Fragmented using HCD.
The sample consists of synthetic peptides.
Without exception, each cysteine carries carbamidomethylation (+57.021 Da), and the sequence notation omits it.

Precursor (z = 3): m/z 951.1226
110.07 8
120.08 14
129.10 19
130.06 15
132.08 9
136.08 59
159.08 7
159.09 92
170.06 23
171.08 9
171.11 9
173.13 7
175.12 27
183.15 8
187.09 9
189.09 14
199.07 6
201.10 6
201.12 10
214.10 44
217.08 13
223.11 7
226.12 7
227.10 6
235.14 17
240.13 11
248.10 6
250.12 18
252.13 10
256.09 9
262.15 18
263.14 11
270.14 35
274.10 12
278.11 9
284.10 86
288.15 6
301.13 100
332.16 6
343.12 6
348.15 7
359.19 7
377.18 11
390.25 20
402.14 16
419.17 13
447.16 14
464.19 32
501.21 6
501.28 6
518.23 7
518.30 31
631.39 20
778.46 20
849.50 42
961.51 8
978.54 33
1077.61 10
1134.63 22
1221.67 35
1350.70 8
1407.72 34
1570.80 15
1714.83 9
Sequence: WNYVSTVASEGSYGESGVEAFIQKSR
Match probability: 99%
PTMs: none
Theoretical neutral mass: 2850.3461 Da
Mass error: -0.0 ppm
Share of listed intensity explained: 76%
Neutral mass: 2850.346 Da
Order taken from the database: W1-N2, V4-E10, G11-S12
Fragment annotation:
110.07 8 ?
120.08 14 imm(F)
129.10 19 ?
130.06 15 ?
132.08 9 ?
136.08 59 imm(Y)
159.08 7 ?
159.09 92 imm(W)
170.06 23 ?
171.08 9 internal ST-18
171.11 9 internal VA
173.13 7 ?
175.12 27 y1
183.15 8 ?
187.09 9 ?
189.09 14 internal ST
199.07 6 internal SE-18
201.10 6 ?
201.12 10 ?
214.10 44 ?
217.08 13 internal SE
223.11 7 ?
226.12 7 ?
227.10 6 ?
235.14 17 ?
240.13 11 ?
248.10 6 ?
250.12 18 internal NY-28
252.13 10 ?
256.09 9 internal SEG-18
262.15 18 y2
263.14 11 ?
270.14 35 internal VST-18
274.10 12 internal SEG
278.11 9 internal NY
284.10 86 b2-17
288.15 6 internal VST
301.13 100 b2
332.16 6 ?
343.12 6 ?
348.15 7 internal EAF
359.19 7 internal STVA
377.18 11 internal NYV
390.25 20 y3
402.14 16 ?
419.17 13 ?
447.16 14 b3-17
464.19 32 b3
501.21 6 ?
501.28 6 y4-17
518.23 7 ?
518.30 31 y4
631.39 20 y5
778.46 20 y6
849.50 42 y7
961.51 8 y8-17
978.54 33 y8
1077.61 10 y9
1134.63 22 y10
1221.67 35 y11
1350.70 8 y12
1407.72 34 y13
1570.80 15 y14
1714.83 9 y16